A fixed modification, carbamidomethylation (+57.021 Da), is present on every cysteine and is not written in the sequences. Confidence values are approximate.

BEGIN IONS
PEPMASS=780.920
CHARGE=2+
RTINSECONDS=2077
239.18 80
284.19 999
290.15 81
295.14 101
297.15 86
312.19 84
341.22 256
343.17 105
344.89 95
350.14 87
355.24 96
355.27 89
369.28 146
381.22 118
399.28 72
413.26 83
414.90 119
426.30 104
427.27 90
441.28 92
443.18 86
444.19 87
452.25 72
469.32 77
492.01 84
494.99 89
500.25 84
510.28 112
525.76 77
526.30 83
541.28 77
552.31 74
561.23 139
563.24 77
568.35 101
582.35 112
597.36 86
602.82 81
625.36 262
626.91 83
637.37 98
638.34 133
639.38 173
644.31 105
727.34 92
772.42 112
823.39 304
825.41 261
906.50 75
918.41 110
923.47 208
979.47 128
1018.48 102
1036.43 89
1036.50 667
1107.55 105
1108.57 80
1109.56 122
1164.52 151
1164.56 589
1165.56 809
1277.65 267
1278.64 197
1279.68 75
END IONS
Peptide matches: {"VALIGAGGVADGAGAYAK": "firm, 99%"}
Mods: none; Elemental formula: C69H113N19O22; Share of listed intensity explained: 38%; Bonds covered: 9 of 17; From protein: Dihydroorotate dehydrogenase (quinone) (CCNA_00562, A0A0H3C744); Protein positions: 287-304; Organism: Caulobacter vibrioides; Measured neutral mass: 1559.825 Da; Order not shown by the fragments: V1-L3, A10-G14, Y16-K18
Peak annotations: {"284.19": "b3", "381.22": "y3", "452.25": "y4", "582.35": "b7", "639.38": "b8", "772.42": "precursor-NH3++", "823.39": "y9", "906.50": "b11-H2O", "979.47": "y11", "1018.48": "y12-H2O", "1036.50": "y12", "1107.55": "y13", "1164.56": "y14", "1277.65": "y15"}

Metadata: Species sampled: Caulobacter vibrioides NA1000. Recorded for this sample: strain: NA1000; medium: PYE. The peptides result from digestion with trypsin. Spectrometer: timsTOF Pro.